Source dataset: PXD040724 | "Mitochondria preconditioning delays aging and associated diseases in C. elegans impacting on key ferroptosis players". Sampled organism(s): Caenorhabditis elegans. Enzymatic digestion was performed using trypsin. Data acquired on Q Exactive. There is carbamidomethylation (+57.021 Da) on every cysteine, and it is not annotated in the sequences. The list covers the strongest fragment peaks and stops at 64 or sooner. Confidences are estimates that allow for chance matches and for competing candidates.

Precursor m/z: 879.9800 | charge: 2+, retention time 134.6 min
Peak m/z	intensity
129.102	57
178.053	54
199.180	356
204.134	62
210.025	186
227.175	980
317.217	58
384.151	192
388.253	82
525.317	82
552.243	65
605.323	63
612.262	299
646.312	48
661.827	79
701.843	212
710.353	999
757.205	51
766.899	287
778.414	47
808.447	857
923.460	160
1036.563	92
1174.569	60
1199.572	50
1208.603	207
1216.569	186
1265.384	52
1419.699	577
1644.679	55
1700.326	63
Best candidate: ILLPNGDIDPWHALGK
Estimated confidence: high
Close rivals: n/a
Modifications: none; Theoretical neutral mass: 1757.9465 Da; Error: -0.6 ppm; Intensity explained: 86%; Bond coverage: 11 of 15; Protein: Putative serine protease K12H4.7 (K12H4.7, P34528); Position in protein: 444-459
Interpreted peaks:
y13++: 710.353
b2: 227.175
y7: 808.447
y13: 1419.699
a2: 199.180
PNGDID internal: 612.262
y14++: 766.899
y13-NH3++: 701.843
y11: 1208.603
PNGD internal: 384.151
y8: 923.460
y9: 1036.563
y4: 388.253
y5: 525.317
y12++: 661.827
y2: 204.134
y3: 317.217
y1-H2O: 129.102
b14++: 778.414